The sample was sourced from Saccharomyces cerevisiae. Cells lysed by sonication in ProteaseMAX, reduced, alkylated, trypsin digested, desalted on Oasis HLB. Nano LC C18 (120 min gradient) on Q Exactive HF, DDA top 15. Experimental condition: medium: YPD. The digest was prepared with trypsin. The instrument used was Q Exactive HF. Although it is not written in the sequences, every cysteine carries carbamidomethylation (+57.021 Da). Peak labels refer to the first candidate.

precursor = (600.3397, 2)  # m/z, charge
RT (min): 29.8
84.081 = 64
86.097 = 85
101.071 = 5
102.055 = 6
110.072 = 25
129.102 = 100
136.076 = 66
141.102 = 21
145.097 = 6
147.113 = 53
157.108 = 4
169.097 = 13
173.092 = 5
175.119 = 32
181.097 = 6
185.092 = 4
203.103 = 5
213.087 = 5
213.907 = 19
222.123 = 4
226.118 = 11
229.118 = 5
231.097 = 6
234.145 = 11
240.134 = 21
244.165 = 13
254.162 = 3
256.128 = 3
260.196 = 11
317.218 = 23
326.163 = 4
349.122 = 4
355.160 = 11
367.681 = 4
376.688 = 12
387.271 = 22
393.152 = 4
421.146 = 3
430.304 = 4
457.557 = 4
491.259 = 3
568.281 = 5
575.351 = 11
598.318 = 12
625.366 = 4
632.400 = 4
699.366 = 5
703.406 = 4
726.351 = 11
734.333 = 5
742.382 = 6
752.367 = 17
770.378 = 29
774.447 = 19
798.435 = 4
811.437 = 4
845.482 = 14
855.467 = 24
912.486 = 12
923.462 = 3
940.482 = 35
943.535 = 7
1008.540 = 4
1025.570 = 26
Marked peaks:
ion	m/z
y1	147.113
y2	260.196
y3	317.218
y4	430.304
y6	632.400
b2	254.162
b5	568.281
b7	770.378
b9	940.482
y1-H2O	129.102
y10-H2O	1025.570
b6-H2O++	326.163
b7-H2O	752.367
b7-H2O++	376.688
b9-NH3	923.462
a7	742.382
a9	912.486
immonium K-NH3	84.081
immonium L/I	86.097
immonium E	102.055
First choice: RPANETTIGLK
Estimated probability: 99%
Lower-ranked matches: none found
Modified residues: none
Chemical formula: C51H90N16O17
Explained intensity: 52%
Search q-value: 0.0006
Protein: Protoporphyrinogen oxidase (HEM14, P40012)
Residues: 306-316
Measured neutral mass: 1198.665 Da